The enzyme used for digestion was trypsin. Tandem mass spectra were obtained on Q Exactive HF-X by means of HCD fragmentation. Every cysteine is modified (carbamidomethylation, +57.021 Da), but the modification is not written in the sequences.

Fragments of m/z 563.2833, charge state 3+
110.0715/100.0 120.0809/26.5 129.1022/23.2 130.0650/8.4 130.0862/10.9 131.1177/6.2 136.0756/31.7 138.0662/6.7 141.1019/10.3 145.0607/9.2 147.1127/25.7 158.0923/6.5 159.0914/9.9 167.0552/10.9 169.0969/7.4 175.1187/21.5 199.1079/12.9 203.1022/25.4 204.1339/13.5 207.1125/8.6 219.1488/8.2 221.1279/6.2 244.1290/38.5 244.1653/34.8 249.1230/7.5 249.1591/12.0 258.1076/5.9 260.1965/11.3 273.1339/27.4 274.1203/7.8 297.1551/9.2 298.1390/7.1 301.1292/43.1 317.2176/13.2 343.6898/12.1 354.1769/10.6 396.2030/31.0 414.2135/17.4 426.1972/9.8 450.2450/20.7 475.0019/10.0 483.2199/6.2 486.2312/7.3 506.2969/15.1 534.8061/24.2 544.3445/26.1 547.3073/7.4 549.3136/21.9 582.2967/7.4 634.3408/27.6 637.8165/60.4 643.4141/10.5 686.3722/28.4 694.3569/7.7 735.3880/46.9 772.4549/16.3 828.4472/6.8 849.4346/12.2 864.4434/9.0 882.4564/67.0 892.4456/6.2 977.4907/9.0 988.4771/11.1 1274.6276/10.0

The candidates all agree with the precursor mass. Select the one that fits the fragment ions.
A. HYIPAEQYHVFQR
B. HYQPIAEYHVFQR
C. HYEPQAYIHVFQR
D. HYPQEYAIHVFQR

Answer: A
Looking at matched b and y ions, we get 13 for A, 8 for B, 7 for C and 7 for D.

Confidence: 0.99
Fragment annotation:
mz,ion
110.0715,imm H
120.0809,imm F
136.0756,imm Y
141.1019,int(PA-CO)
158.0923,y1-NH3+
169.0969,int(PA)
175.1187,y1+
258.1076,int(EQ)
273.1339,a2+
298.1390,int(PAE)
301.1292,b2+
343.6898,y5++
396.2030,b3-H2O+
414.2135,b3+
426.1972,int(PAEQ)
450.2450,y3+
549.3136,y4+
582.2967,b5+
637.8165,y10++
686.3722,y5+
694.3569,y11++
849.4346,y6+
977.4907,y7+
1274.6276,y10+
Likely also present: SGVFTSTELGK (2+, m/z 563.29): b2+ 145.0607, y1+ 147.1127, y2+ 204.1339, b3+ 244.1290, y3+ 317.2176, y5+ 547.3073, y6+ 634.3408, y7+ 735.3880, y8+ 882.4564